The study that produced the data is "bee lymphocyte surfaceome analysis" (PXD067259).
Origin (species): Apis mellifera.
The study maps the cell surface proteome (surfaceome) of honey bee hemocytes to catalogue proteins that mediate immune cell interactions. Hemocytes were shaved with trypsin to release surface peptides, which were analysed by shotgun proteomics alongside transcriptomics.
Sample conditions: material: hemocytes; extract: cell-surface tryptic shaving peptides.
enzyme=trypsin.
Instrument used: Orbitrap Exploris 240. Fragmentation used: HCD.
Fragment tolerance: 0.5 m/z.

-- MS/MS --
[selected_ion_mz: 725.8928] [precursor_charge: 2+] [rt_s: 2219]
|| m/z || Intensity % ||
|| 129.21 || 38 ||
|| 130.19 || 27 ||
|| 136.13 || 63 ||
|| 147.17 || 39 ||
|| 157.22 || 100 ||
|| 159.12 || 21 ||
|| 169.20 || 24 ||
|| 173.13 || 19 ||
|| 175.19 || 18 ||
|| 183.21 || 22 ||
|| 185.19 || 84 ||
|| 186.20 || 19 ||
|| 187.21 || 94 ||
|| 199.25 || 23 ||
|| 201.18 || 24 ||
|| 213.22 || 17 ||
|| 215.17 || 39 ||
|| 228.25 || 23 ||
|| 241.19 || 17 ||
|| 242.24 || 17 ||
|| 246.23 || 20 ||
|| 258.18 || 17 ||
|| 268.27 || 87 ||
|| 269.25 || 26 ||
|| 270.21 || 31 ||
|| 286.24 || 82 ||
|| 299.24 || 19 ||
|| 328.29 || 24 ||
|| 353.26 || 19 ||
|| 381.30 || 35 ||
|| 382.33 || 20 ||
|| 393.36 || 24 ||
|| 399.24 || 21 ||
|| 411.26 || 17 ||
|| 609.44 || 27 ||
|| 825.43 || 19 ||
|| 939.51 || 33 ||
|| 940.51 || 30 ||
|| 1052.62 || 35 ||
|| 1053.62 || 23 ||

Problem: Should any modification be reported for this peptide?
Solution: None.

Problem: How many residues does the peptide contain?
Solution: 13 residues in total.

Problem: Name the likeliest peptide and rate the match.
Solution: AITILNSESEFVK
Reliability: 99%

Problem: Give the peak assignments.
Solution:
y1 +K	147.17
y2 +V	246.23
y3 +F	393.36
y7	825.43
y8 +N	939.51
y9 +L	1052.62
b2 +AI	185.19
b3 +T	286.24
b4 +I	399.24
y1-H2O	129.21
y2-H2O	228.25
b3-H2O	268.27
b4-H2O	381.30
a2	157.22
a3	258.18
y5 or b6-NH3	609.44
y9 iso1	1053.62